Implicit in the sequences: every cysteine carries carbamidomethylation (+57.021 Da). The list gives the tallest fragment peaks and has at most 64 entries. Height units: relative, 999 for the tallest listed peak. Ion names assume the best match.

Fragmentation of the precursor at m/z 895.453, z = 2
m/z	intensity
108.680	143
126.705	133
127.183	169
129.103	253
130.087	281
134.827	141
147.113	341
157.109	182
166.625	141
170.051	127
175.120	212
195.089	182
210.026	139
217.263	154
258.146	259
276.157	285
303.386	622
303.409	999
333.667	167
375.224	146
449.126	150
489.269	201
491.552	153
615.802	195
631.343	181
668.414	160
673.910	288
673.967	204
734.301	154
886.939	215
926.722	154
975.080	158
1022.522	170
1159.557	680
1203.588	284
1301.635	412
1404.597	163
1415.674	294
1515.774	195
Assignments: y1 +K = 147.113, y2 +E = 276.157, y3 +V = 375.224, y4 +N = 489.269, y6 +AA = 631.343, b10 = 1159.557, b11^2 +A = 615.802, b12 +A = 1301.635, b13 +N = 1415.674, y1-H2O = 129.103, y1-NH3 = 130.087, y2-H2O = 258.146, prec-NH3^2 = 886.939
Peptide candidates:
1. RLTEESLNTDAANVEK: probable
Chemical formula: C73H124N22O30 | Intensity explained: 39% | Source protein: HDC05827 (Dmel\CG34228, Q6IGN6) | Location: 53-68 | Organism: Drosophila melanogaster

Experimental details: Sample source (organism): Drosophila melanogaster. Enzyme used for proteolysis: trypsin. Ion dissociation was performed by HCD.